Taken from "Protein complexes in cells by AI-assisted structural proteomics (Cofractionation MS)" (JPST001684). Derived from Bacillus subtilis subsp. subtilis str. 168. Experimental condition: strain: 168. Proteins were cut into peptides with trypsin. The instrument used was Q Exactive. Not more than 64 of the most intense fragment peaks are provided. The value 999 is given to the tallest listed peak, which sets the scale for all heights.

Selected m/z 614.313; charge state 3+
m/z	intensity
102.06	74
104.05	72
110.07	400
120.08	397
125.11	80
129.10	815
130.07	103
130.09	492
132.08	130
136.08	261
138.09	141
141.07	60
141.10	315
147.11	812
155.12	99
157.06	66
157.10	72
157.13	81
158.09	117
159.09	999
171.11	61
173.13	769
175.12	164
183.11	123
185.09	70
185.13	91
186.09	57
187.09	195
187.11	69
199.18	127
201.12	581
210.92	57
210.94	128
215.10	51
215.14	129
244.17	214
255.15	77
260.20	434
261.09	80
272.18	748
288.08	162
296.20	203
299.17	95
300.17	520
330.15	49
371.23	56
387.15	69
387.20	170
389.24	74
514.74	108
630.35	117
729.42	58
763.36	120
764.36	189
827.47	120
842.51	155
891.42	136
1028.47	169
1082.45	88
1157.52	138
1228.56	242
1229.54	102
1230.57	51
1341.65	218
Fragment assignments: 102.06 [E immonium], 104.05 [M immonium], 110.07 [H immonium], 129.10 [y1-H2O], 130.09 [y1-NH3], 147.11 [y1], 157.13 [internal IA-CO], 159.09 [W immonium], 173.13 [a2], 183.11 [b2-H2O], 185.13 [internal IA], 201.12 [b2], 260.20 [y2], 272.18 [internal LW-CO], 296.20 [b3-H2O], 300.17 [internal LW], 371.23 [y3-H2O], 387.20 [internal SLW], 389.24 [y3], 514.74 [y8++], 763.36 [y6], 764.36 [y12++], 891.42 [y7], 1028.47 [y8], 1157.52 [y9], 1228.56 [y10], 1341.65 [y11]
Peptide: LSLWIAEHQMNEELK
Estimated confidence: firm
Elemental formula: C82H129N21O25S; Intensity explained: 67%; Backbone bonds with an ion: 11 of 14; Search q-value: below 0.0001; Residues whose order the peaks leave open: L1-S2, M10-E12